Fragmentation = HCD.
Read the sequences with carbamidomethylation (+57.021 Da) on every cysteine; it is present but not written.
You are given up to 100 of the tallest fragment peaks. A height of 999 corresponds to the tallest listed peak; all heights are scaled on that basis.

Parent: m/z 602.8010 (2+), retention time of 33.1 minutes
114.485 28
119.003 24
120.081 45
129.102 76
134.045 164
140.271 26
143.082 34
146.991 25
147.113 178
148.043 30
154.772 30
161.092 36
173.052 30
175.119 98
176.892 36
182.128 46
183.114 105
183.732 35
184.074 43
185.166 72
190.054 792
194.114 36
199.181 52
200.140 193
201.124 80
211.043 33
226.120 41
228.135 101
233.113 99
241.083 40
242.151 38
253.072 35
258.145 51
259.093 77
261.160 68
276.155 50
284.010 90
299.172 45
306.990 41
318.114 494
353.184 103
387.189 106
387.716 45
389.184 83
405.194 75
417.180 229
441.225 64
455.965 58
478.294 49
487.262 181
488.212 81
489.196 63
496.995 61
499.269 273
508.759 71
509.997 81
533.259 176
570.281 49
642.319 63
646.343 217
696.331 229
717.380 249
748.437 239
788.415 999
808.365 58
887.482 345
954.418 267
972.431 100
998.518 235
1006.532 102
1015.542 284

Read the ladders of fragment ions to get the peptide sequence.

The precursor sits at m/z 602.8010 with charge 2+, so the neutral mass is 1203.587 Da.

In the y series, reading runs from the C-terminus and begins at water plus a proton (19.018):
y1 147.113: +128.095 = K
y2 276.155: +129.042 = E
y3 405.194: +129.039 = E
y4 533.259: +128.065 = Q
y5 646.343: +113.084 = L/I
y6 717.380: +71.037 = A
y7 788.415: +71.035 = A
y8 887.482: +99.067 = V
y9 1015.542: +128.060 = Q
Gap between the last y ion and the whole peptide (MH+): 189.05 = M(+15.99) with the terminal +42.01

The b series goes from the N-terminus, and its starting value is a proton (1.007):
b1 190.054: +189.047 = M(+15.99) with the terminal +42.01
b2 318.114: +128.060 = Q
b3 417.180: +99.066 = V
b4 488.212: +71.032 = A

matched_peptide = [Acetyl]-M[Oxidation]QVAALQEEK; calculated_mass = 1203.581 Da. Telling L from I takes more than these masses.

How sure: high, 99%
Fragment assignments:
  788.415 y7
  190.054 b1
  318.114 b2
  887.482 y8
  1015.542 y9
  499.269 y9-H2O++
  717.380 y6
  998.518 y9-NH3
  417.180 b3
  646.343 y5
  200.140 int QV-CO
  147.113 y1
  533.259 y4
  387.189 y3-H2O
  353.184 b3-CH4SO
  228.135 int QV
  389.184 a3
  488.212 b4
  259.093 int EE
  129.102 y1-H2O
  405.194 y3
  258.145 y2-H2O
  276.155 y2
  299.172 int QVA
  241.083 int EE-H2O
  242.151 int LQ
  143.082 int AA